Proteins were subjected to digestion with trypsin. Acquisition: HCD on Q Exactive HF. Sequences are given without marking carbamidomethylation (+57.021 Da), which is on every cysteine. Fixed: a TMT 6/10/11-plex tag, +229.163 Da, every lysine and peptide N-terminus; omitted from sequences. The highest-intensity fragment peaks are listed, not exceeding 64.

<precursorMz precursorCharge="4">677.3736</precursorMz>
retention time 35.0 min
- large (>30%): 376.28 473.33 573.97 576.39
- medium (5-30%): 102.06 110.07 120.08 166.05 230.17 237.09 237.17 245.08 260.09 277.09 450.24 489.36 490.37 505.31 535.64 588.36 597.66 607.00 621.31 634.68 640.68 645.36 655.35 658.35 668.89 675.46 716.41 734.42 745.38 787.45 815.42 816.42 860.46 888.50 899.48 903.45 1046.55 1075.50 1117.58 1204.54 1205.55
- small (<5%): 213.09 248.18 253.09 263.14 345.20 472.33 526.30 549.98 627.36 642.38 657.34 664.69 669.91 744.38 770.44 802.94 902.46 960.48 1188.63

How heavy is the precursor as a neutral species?
2705.465 Da, obtained as 4 × (m/z − 1.00728).

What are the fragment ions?
102.06,immonium E
110.07,immonium H
213.09,int PD
230.17,intact tag
237.17,y2^2
253.09,int HD
376.28,y1
473.33,y2
505.31,b7^2
535.64,b12^3
573.97,b13^3
588.36,y3
607.00,b14^3
640.68,b15^3
668.89,b10^2
716.41,y4
734.42,b11^2
745.38,b18^3
787.45,y5
802.94,b12^2
860.46,b13^2
888.50,y6
1117.58,b18^2

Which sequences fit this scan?
QLVARPDVVEMHDVTAQDPK (prob. 0.99)

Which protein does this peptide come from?
Splicing factor 3b, subunit 2 (Predicted), isoform CRA_a (Sf3b2, A6HZ38), residues 450 to 469.

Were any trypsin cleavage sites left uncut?
Count: 0.